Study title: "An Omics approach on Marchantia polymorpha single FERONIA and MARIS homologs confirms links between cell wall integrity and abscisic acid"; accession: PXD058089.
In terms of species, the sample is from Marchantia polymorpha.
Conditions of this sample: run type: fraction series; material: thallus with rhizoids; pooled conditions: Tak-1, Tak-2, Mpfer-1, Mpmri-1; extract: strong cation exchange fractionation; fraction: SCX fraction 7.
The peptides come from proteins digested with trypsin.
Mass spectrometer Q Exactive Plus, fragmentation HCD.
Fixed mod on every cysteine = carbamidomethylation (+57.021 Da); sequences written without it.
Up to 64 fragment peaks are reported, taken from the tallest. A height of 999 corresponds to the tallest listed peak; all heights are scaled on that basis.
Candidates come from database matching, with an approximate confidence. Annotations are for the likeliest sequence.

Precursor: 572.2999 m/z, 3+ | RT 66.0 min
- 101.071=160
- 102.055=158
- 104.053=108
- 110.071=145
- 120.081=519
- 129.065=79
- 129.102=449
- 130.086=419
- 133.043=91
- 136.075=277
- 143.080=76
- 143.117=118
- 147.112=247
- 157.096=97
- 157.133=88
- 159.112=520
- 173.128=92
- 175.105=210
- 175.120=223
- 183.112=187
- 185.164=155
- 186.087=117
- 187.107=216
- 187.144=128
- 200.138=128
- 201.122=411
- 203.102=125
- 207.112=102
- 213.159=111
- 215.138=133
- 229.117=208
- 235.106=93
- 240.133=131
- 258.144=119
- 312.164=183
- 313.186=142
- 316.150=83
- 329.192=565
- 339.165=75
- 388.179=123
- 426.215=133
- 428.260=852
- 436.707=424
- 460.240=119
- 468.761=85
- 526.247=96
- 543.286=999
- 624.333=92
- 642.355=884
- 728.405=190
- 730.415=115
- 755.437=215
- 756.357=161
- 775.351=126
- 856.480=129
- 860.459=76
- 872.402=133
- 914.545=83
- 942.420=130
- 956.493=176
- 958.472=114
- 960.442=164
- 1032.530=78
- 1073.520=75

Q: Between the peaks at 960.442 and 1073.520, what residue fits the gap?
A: A difference of 113.078 is observed; it matches leucine or isoleucine (L/I), residue mass 113.084.

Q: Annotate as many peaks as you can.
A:
175.120	y1 +R
329.192	y3 +PG
428.260	y4 +V
543.286	y5 +D
755.437	y7 +LV
856.480	y8 +T
258.144	b2 +EK
960.442	b9
1073.520	b10 +L
312.164	y3-NH3
240.133	b2-H2O
624.333	b6-H2O
102.055	a1
133.043	C(cam) immonium

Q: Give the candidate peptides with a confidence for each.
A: EKLEAAGCTLVDVPGR
Probability correct: 0.99
Competing matches: none close

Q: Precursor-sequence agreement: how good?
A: The calculated value is m/z 572.2979, and the resulting error is +3.4 ppm.

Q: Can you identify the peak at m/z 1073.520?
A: m/z 1073.520, ion b10, the first 10 residues (EKLEAAGCTL), charge 1+.

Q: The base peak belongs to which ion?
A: Assignment for m/z 543.286: y5, i.e. the last 5 residues (DVPGR), charge 1+.

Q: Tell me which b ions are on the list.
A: b2, b9 and b10.